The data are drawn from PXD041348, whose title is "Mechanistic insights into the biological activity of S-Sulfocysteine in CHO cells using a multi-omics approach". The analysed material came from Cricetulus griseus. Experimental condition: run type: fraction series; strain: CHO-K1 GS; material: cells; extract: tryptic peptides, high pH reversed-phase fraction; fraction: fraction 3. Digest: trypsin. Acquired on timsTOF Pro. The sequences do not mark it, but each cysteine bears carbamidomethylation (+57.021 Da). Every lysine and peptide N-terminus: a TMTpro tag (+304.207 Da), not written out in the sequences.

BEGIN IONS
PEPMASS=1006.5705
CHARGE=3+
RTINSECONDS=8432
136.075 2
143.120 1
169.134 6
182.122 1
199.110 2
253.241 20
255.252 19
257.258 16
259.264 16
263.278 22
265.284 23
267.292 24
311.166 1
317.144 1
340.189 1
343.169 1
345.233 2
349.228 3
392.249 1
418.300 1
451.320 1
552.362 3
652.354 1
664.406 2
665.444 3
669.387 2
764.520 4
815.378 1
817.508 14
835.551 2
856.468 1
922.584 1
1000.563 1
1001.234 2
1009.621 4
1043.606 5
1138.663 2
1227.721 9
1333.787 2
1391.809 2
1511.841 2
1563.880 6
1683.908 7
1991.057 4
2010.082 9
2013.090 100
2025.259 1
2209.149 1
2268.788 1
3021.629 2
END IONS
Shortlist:
1. IITGGAPELAVEGNGPVESSAVLTK - 0.99
Molecular formula: C121[13C]14H227N29[15N]4O43
Theoretical neutral mass: 3016.6942 Da
Share of listed intensity explained: 18%
Backbone bonds with an ion: 14 of 24
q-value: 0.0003
Protein: Cleavage stimulation factor subunit 3 (Cstf3, G3GYX4)
Location: 658-682
Organism: Cricetulus griseus
Order not fixed by the main ion series: I2-A6, P7-E8, L9-A10, V11-N14, P16-V17
Marked peaks:
  451.320 y1
  552.362 y2
  665.444 y3
  764.520 y4
  835.551 y5
  922.584 y6
  1009.621 y7
  1138.663 y8
  1391.809 y11
  418.300 b1
  817.508 b6
  1043.606 b8
  1227.721 b10
  1683.908 b15
  1991.057 b18-H2O
  1000.563 p-H2O+++